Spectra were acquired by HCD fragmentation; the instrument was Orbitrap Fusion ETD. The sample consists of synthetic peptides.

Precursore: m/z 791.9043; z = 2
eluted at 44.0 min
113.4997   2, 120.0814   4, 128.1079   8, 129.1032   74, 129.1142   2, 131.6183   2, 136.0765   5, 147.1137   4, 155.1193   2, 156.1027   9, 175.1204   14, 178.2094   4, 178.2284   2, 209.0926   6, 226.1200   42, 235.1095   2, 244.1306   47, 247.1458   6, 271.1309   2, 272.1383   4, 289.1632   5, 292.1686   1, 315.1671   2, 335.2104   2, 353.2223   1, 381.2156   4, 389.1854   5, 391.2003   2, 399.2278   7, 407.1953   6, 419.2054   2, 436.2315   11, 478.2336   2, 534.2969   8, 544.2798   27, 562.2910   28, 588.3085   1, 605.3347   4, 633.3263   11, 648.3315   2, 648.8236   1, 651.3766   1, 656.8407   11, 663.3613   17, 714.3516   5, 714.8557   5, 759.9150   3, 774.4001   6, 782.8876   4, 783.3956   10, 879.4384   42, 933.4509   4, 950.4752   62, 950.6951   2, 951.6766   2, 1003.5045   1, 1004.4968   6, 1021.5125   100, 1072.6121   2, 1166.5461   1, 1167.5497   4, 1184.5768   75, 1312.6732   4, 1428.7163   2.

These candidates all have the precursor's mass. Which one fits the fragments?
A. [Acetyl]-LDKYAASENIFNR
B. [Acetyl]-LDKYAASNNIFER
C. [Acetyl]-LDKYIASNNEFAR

The answer is [Acetyl]-LDKYAASENIFNR, option A. Matched fragment ions of the b and y series: 16 for A, 13 for B and 11 for C.

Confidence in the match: probable
Explained peaks: Imm-F at 120.0814, a1+ at 128.1079, Imm-R at 129.1142, Imm-Y at 136.0765, b1+ at 156.1027, y1+ at 175.1204, internal YA at 235.1095, internal DK at 244.1306, b2+ at 271.1309, y2-NH3+ at 272.1383, y2+ at 289.1632, internal KY at 292.1686, b3-H2O+ at 381.2156, b3+ at 399.2278, internal DKY at 407.1953, y3-NH3+ at 419.2054, y3+ at 436.2315, internal DKYA at 478.2336, a4+ at 534.2969, b4-H2O+ at 544.2798, b4+ at 562.2910, a5+ at 605.3347, b5+ at 633.3263, y11-NH3++ at 648.3315, y11-NH3++ iso1 at 648.8236, y11++ at 656.8407, y5+ at 663.3613, y12++ at 714.3516, y12++ iso1 at 714.8557, y6-H2O+ at 774.4001, parent-NH3++ at 783.3956, y7+ at 879.4384, y8-NH3+ at 933.4509, y8+ at 950.4752, y9-H2O+ at 1003.5045, y9+ at 1021.5125, y10-NH3+ at 1167.5497, y10+ at 1184.5768, y11+ at 1312.6732